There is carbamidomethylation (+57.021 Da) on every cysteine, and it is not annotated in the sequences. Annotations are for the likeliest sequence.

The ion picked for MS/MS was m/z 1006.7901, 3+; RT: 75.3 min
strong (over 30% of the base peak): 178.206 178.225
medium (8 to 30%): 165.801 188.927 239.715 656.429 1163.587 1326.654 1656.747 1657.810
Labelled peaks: {"y9": 1163.587, "y10 +Y": 1326.654, "y13 +DNT": 1656.747}
Peptide call: NSQEAEVSCPFIDNTYSCSGK[GG]LLER
ID confidence: 60%

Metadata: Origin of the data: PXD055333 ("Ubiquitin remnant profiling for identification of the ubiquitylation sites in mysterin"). The sample was taken from Homo sapiens. Experimental condition: strain: HEK293T; material: cells; extract: K-ε-GG ubiquitin remnant peptide enrichment. The proteins were cleaved with trypsin. Tandem mass spectra were obtained on Orbitrap Fusion Lumos by means of HCD fragmentation.